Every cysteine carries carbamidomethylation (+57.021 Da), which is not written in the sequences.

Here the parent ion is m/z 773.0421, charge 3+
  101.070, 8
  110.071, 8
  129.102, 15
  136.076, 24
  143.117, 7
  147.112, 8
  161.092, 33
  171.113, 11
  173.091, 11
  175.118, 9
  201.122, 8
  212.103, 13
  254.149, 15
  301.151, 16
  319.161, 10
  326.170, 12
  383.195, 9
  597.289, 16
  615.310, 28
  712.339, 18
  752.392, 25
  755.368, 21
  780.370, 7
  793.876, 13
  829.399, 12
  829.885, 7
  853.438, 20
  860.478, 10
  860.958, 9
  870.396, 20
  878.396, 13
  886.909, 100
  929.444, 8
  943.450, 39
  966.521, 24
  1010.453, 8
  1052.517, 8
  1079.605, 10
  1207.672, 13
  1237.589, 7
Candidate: SGDKTLAHELEANGYADIIGTAA
Match confidence: 0.90
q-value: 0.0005
Observed mass: 2316.104 Da
Order not fixed by the main ion series: S1-G14, G20-T21
Explained peaks:
- immonium H, 110.071
- immonium Y, 136.076
- IG-28 internal, 143.117
- y2, 161.092
- IG internal, 171.113
- TA internal, 173.091
- y4-18, 301.151
- y4, 319.161
- b14^2+, 712.339
- b15^2+, 793.876
- b16^2+, 829.399
- b17-17^2+, 878.396
- b17^2+, 886.909
- b18^2+, 943.450
Looks chimeric with: VGDPLDPSTQVGAIITPEHLEK/3 at m/z 772.74, with y1 147.112, b6 597.289, y6 752.392, y7 853.438, y8 966.521, y9 1079.605, y11 1207.672

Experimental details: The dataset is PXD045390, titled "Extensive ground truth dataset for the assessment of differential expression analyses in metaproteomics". A ground-truth metaproteomics dataset built to benchmark statistical methods for differential protein abundance. Six microbes were grown in biological quadruplicate under one or two conditions (temperature, light, medium, or closely related strains) and their peptides were mixed at defined ratios into three background matrices (mouse feces, sterile corn root, gnotobiotic mouse feces), giving 13 mixes of different complexity in quadruplicate; pure cultures were also measured. enzyme=trypsin. Acquisition: HCD on Orbitrap Exploris 480.